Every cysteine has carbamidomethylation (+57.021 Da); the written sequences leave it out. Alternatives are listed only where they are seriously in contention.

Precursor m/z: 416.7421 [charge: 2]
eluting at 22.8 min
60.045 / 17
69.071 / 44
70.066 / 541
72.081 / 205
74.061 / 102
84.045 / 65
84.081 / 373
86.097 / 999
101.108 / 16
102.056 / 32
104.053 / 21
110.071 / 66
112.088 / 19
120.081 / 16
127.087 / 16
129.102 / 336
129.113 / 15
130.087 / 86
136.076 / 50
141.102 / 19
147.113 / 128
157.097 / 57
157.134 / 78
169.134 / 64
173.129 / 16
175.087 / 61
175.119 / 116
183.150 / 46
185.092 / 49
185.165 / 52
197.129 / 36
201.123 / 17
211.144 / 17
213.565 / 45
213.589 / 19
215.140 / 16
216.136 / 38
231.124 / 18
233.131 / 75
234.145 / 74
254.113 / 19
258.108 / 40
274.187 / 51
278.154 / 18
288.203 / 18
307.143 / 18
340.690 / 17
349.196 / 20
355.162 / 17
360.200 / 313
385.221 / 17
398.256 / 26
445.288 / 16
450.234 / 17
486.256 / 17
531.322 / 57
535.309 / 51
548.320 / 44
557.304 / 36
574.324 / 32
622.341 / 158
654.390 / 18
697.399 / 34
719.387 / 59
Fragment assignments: 147.113 y1, 234.145 y2, 535.309 y5, 622.341 y6, 719.387 y7, 360.200 y7^2+, 211.144 b2, 486.256 b5, 129.102 y1-H2O, 130.087 y1-NH3, 216.136 y2-H2O, 183.150 a2, 157.097 int(PS-CO), 173.129 int(LS-CO), 185.092 int(PS), 197.129 int(TL-H2O), 201.123 int(LS), 215.140 int(TL), 60.045 Imm-S, 70.066 Imm-P, 74.061 Imm-T, 84.081 Imm-K-NH3, 86.097 Imm-L/I, 101.108 Imm-K
Peptide call: IPSSTLSK
Reliability: 0.99
PTMs: none; Formula: C36H65N9O13; Theoretical neutral mass: 831.4702 Da; Mass error: -0.6 ppm; Bonds covered: 6 of 7; Species: Dreissena polymorpha; Observed mass: 831.470 Da

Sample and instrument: Species: Dreissena polymorpha. Protease: trypsin. Instrument used: Q Exactive HF.